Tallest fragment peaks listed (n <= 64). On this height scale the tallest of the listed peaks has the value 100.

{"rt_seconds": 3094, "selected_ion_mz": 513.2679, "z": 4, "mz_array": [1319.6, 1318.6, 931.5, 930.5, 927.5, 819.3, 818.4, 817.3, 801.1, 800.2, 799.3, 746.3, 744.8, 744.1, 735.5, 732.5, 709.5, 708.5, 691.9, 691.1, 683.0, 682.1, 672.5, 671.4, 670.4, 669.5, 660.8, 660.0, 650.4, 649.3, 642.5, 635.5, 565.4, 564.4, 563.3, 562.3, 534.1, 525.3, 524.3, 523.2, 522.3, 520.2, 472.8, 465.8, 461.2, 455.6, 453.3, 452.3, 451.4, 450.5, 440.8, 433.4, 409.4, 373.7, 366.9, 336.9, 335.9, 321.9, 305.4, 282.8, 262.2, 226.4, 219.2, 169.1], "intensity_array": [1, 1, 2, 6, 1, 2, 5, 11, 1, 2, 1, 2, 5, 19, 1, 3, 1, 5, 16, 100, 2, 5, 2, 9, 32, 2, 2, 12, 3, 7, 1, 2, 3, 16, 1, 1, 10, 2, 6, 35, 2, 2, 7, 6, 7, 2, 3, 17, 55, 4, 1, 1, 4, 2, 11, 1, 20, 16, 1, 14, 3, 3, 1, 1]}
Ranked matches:
- (+304.21)-M(+15.99)AFPC(+57.02)FDEPALK(+304.21) 99%
Modifications: an iTRAQ 8-plex tag on the N-terminus, oxidation on M1, carbamidomethylation on C5 and an iTRAQ 8-plex tag on K12
Chemical formula: C79[13C]14H144N20[15N]2O25S2
Monoisotopic mass: 2049.0525 Da
Intensity explained: 67%
Bonds covered: 6 of 11
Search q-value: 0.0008
Source protein: Endoplasmic reticulum aminopeptidase 1 (Erap1, Q9JJ22)
Position in protein: 178-189
Peak labels: 226.4 y1^2+ | 262.2 b2^2+ | 282.8 y2^2+ | 335.9 b3^2+ | 366.9 y4^2+ | 451.4 y1 | 523.2 b2 | 524.3 b2 iso1 | 564.4 y2 | 565.4 y2 iso1 | 660.0 b8^2+ | 670.4 b3 | 671.4 b3 iso1 | 691.1 y9^2+ | 708.5 b9^2+ | 732.5 y4 | 744.1 b10^2+ | 1318.6 b8 | 1319.6 b8 iso1

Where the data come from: The origin of the sample is Rattus rattus. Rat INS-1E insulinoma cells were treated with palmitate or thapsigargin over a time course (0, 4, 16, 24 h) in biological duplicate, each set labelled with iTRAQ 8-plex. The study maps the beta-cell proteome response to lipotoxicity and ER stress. Sample details: material: INS-1E insulinoma cells; strain: INS-1E. Digest: trypsin. The mass spectrometer used was LTQ Orbitrap Velos, with CID as the fragmentation method. Fragment m/z values are accurate only to about 0.5.